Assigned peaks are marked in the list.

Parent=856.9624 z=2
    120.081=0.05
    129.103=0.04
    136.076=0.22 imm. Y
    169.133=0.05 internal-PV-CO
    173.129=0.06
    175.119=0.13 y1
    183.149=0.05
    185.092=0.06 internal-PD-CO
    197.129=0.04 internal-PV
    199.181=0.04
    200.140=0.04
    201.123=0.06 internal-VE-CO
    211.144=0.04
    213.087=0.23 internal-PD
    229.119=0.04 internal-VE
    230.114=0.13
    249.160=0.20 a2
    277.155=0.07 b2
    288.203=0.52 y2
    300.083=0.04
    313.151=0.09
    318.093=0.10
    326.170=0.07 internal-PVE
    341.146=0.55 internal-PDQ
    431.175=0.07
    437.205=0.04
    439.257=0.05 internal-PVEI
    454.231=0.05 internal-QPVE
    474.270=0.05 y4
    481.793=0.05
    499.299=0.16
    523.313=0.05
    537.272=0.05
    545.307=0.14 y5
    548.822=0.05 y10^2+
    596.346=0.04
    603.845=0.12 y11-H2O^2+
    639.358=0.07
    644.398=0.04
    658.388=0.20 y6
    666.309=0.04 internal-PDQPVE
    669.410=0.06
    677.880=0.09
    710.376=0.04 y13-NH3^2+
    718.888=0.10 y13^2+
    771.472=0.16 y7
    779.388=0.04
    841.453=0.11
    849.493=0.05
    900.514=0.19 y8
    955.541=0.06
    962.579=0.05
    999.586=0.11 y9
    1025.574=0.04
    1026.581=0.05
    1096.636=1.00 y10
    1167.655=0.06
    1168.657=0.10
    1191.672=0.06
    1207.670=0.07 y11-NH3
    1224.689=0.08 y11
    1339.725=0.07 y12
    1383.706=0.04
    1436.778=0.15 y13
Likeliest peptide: LYPDQPVEILAADLR
ID confidence: very high, 99%
PTMs: none
Error: -2.5 ppm
Backbone bonds with an ion: 12 of 14

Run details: The sample derives from Salmonella enterica subsp. enterica serovar Cerro. Sample details: strain: Cerro 87; material: cell lysate pull-down; medium: LB; treatment: PT-modified DNA probe B12 pull-down. Proteins were subjected to digestion with trypsin. The mass spectrometer was Q Exactive.